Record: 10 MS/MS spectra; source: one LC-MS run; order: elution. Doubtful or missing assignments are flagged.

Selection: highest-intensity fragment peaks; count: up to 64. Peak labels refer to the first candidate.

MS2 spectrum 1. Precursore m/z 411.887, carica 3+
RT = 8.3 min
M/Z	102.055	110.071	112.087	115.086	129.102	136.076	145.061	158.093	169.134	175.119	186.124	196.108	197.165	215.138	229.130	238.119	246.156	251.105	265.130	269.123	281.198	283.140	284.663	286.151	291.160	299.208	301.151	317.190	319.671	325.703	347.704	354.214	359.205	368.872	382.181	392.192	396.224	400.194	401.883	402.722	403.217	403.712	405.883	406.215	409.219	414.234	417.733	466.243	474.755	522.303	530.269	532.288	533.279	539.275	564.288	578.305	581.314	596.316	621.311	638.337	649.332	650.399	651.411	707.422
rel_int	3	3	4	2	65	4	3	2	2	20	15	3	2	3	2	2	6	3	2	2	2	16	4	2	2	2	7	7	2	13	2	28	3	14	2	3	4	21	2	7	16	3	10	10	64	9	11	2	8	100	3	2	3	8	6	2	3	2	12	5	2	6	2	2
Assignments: a1 (102.055); R-NH3 immonium (112.087); Y immonium (136.076); y1-NH3 (158.093); y1 (175.119); b2-NH3 (269.123); b2 (286.151); y4++ (291.160); y5++ (319.671); y9+++ (368.872); b3-H2O (382.181); b3 (400.194); prec-H2O+++ (405.883); prec-NH3+++ (406.215); y7-NH3++ (409.219); y7++ (417.733); y8-NH3++ (466.243); y8++ (474.755); b9++ (530.269); y4-NH3 (564.288); b5-H2O (578.305); y4 (581.314); b5 (596.316); y5-NH3 (621.311); y5 (638.337)
Plausible peptides:
  ERNPVGSYRR	0.99
Bonds covered: 6 of 9
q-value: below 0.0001
Protein match: beta-galactosidase (Amuc_0824, B2UQC2)
Position in protein: 156-165

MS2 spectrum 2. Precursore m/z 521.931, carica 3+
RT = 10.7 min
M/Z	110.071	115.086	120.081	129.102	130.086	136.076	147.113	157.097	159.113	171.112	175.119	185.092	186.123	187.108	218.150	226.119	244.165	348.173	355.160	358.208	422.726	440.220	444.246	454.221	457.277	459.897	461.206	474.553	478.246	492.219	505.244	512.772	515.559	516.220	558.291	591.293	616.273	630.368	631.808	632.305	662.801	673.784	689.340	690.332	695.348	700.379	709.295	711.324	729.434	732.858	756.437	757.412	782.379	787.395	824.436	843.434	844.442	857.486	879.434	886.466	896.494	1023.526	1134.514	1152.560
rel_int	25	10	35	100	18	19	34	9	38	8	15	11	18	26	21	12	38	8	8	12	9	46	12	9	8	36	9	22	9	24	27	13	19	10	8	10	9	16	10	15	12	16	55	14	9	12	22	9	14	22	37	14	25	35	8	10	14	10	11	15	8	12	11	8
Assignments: H immonium (110.071); y1-H2O (129.102); y1-NH3 (130.086); y1 (147.113); a2 (159.113); b2 (187.108); y2 (244.165); internal PQE (355.160); y3 (358.208); y4 (457.277); y12+++ (459.897); internal PQEH (492.219); internal PQEHV (591.293); y11-H2O++ (631.808); y11-NH3++ (632.305); y12++ (689.340); y13++ (732.858); y7 (787.395); y8 (886.466); y9 (1023.526); y10 (1152.560)
Plausible peptides:
  VSPQEHVSNEVNPK	0.99
Bonds covered: 10 of 13
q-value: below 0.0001
Protein match: Fmu (Sun) domain protein (Amuc_0098, B2ULP9)
Position in protein: 130-143

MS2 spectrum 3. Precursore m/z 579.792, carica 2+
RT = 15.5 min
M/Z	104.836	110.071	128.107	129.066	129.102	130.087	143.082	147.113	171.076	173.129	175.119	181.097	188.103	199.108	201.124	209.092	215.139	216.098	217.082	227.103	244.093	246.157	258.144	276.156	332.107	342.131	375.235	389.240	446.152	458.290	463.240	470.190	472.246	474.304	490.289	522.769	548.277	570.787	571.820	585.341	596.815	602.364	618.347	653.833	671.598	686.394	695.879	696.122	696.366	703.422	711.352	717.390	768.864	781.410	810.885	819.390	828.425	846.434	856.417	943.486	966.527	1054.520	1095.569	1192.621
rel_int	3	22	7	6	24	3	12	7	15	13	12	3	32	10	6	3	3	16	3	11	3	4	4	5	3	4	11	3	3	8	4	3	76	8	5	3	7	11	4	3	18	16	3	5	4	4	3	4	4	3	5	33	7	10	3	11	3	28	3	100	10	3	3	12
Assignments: y1 (175.119); internal TP-H2O (181.097); a2 (188.103); internal TP (199.108); internal PE-H2O (209.092); b2 (216.098); internal PE (227.103); internal DQ (244.093); internal PED (342.131); y3 (375.235); y8-H2O++ (463.240); internal PEDQ (470.190); y8++ (472.246); y4 (474.304); y9++ (522.769); prec-H2O++ (570.787); y5-NH3 (585.341); y5 (602.364); y6 (717.390); y7-H2O (828.425); y7 (846.434); y8 (943.486)
Plausible peptides:
  NTPEDQVSIR	0.99
Bonds covered: 8 of 9
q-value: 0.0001
Protein match: Uncharacterized protein (Amuc_1717, B2UMH9)
Position in protein: 176-185
Probably mixed in: VTDDNPEGKYQTLEK [z=3] - y1 (147.113); b2 (201.124); y2 (276.156); y3 (389.240); y4 (490.289); y5 (618.347); y6 (781.410); y8 (966.527); y9 (1095.569); y10 (1192.621)

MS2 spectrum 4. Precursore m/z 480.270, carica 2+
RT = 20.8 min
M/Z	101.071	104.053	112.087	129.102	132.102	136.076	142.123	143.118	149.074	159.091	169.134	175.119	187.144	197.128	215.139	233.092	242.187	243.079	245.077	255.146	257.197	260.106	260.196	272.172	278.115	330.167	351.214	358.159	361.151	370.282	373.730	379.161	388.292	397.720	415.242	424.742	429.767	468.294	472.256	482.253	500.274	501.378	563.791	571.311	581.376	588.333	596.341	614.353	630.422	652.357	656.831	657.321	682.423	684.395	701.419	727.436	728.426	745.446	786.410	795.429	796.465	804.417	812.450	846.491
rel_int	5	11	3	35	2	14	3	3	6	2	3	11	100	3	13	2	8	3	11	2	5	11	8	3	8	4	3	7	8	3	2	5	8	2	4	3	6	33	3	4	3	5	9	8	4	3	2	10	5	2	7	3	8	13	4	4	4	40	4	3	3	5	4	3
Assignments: R-NH3 immonium (112.087); Y immonium (136.076); y1 (175.119); y2-NH3 (255.146); b2-H2O (260.106); y2 (272.172); b2 (278.115); b3-H2O (361.151); b3 (379.161); y4 (468.294); y5 (581.376); y6 (682.423); y7 (796.465)
Plausible peptides:
  YNTIPVPR	0.99
Bonds covered: 6 of 7
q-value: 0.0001
Protein match: GTPase Der (der, B2UMV5)
Position in protein: 412-419

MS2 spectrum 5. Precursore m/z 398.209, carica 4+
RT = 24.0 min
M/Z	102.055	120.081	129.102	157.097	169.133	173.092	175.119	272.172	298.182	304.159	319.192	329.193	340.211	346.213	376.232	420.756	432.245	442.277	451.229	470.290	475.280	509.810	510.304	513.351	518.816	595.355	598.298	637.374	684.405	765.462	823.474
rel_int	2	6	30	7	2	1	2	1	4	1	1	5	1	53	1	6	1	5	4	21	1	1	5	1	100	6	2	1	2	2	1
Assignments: E immonium (102.055); F immonium (120.081); y1 (175.119); y2 (304.159); b6++ (319.192); y3 (451.229); y4 (598.298); b6 (637.374)
Plausible peptides:
  KRPAPSPEEFFER	0.90
Bonds covered: 5 of 12
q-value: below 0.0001
Protein match: Prepilin-type N-terminal cleavage/methylation domain-containing protein (Amuc_1525, B2ULF9)
Position in protein: 329-341

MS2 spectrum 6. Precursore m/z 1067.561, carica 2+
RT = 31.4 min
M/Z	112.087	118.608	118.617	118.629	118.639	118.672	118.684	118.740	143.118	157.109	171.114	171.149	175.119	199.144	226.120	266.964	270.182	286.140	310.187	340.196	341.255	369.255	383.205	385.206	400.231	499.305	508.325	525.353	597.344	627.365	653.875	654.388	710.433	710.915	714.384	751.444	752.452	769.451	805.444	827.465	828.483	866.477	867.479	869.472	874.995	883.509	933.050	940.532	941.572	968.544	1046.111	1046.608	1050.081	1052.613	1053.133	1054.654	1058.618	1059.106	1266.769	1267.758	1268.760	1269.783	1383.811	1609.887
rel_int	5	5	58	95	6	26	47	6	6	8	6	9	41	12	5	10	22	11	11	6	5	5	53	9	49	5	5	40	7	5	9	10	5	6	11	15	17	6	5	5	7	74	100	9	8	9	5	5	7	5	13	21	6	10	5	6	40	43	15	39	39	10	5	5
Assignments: b3 (286.140); y3-H2O (341.255); b4 (385.206); y8-NH3 (866.477); y8 (883.509); y9 (940.532)
Plausible peptides:
  VDAVLSNSFGFGGHNSSVIVK	0.60
  LNGKPVDGMYSIRAAMVGVR	0.10
  something unlisted	0.30
The fragments do not clearly separate these candidates.

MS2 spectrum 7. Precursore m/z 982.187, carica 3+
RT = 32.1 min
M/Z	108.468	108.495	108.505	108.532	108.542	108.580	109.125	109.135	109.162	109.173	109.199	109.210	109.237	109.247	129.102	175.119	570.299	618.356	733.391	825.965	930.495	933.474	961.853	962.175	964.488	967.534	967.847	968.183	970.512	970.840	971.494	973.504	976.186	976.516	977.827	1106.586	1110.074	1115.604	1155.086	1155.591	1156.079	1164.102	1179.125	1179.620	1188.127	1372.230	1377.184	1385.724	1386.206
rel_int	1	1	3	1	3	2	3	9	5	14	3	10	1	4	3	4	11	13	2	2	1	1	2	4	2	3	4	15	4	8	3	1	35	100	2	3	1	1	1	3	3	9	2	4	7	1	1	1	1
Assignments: y1 (175.119); b5 (570.299); y6 (618.356); y7 (733.391); y17++ (930.495); y9 (933.474); prec-H2O+++ (976.186); prec-NH3+++ (976.516); b19++ (1106.586); y20++ (1110.074); b20-H2O++ (1155.086); b20-NH3++ (1155.591); b20++ (1164.102); y21-H2O++ (1179.125); y21-NH3++ (1179.620); y21++ (1188.127); b25++ (1385.724)
Plausible peptides:
  NARLDRVPYMLVLGQREAEDGTVSVR	0.90
Bonds covered: 7 of 25
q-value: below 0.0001
Protein match: Threonine--tRNA ligase (thrS, B2UMJ4)
Position in protein: 573-598

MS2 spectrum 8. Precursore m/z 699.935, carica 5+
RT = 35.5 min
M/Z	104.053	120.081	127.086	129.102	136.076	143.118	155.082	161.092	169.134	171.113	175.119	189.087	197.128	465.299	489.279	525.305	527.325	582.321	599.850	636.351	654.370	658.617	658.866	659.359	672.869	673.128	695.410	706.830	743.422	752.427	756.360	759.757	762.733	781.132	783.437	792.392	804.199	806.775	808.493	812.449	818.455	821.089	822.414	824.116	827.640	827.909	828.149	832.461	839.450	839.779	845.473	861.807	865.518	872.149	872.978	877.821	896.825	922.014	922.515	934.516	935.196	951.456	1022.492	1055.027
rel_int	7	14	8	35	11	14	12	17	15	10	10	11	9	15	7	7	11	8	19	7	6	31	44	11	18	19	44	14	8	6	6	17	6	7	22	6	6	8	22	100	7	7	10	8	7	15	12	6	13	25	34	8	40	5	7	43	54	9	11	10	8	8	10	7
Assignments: M immonium (104.053); F immonium (120.081); Y immonium (136.076); a2 (161.092); y1 (175.119); b2 (189.087); y4 (489.279); y5 (636.351); y7 (822.414); y8 (951.456); y9 (1022.492); y19++ (1055.027)
Plausible peptides:
  TSGMTDKYQFEVSADGKNWTKVAEGEFSNLR	0.90
Bonds covered: 8 of 30
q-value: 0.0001
Protein match: alpha-L-fucosidase (Amuc_0392, B2UNB9)
Position in protein: 632-662

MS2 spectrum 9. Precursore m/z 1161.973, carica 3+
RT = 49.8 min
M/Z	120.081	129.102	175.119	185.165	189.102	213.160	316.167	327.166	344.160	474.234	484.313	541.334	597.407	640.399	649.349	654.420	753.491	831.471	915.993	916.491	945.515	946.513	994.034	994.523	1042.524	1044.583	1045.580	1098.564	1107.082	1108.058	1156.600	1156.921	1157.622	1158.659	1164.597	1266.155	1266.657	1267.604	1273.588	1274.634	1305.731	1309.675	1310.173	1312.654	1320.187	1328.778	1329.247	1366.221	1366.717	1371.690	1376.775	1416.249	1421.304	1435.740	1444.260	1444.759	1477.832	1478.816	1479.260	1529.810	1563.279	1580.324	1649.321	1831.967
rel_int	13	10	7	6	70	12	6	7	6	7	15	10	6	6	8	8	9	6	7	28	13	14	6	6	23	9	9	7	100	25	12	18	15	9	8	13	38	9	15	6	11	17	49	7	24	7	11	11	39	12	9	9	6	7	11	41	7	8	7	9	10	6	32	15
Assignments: y1-H2O (129.102); a2 (185.165); b2 (213.160); b5 (484.313); b6 (597.407); b7 (654.420); b8 (753.491); y24++ (1266.155); y24++ 13C (1266.657); y25++ (1309.675); y25++ 13C (1310.173); y26++ (1366.221); y28-NH3++ (1435.740); y28++ (1444.260)
Plausible peptides:
  IVITGIGVISPLGNDLASTWEAMKAGRSGIDTIK	0.60
  something unlisted	0.40

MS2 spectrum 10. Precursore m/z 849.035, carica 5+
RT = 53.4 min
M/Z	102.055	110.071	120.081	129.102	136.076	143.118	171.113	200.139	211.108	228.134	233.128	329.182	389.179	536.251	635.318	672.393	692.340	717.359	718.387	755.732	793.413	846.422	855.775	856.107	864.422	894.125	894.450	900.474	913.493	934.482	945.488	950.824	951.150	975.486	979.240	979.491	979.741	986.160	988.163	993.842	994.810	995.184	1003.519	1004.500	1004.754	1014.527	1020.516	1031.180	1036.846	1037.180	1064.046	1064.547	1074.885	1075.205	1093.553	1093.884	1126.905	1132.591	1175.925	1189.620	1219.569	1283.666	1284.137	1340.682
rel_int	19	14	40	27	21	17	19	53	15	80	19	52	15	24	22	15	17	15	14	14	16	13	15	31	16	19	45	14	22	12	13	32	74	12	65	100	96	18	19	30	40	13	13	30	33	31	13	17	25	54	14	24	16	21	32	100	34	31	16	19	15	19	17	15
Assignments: E immonium (102.055); H immonium (110.071); F immonium (120.081); y1-H2O (129.102); Y immonium (136.076); a2 (200.139); b2-NH3 (211.108); b2 (228.134); b3 (329.182); internal PYGAF (536.251); internal PYGAFV (635.318); y6 (672.393); b7 (717.359); b8-H2O (846.422); y22+++ (855.775); y22+++ 13C (856.107); b8 (864.422); y23+++ (894.125); y15++ (913.493); b9-H2O (945.488); y25+++ (950.824); y25+++ 13C (951.150); y26+++ (993.842); y17++ (1014.527); b10 (1020.516); y27+++ (1036.846); y27+++ 13C (1037.180); y18++ (1064.046); y18++ 13C (1064.547); y29+++ (1093.553); y29+++ 13C (1093.884); y19++ (1132.591); y23++ (1340.682)
Plausible peptides:
  NLTPYGAFVGLEEGIDGMIHVSDMSWTRKINHPSEVLK	0.90
Bonds covered: 16 of 37
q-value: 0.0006
Protein match: 30S ribosomal protein S1 (Amuc_0247, B2UME1)
Position in protein: 367-404

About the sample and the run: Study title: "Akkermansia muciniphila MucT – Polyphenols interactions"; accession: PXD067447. The biological source of the sample is Akkermansia muciniphila ATCC BAA-835. The peptides result from digestion with trypsin. Note that the data were acquired on Orbitrap Exploris 480 with HCD fragmentation.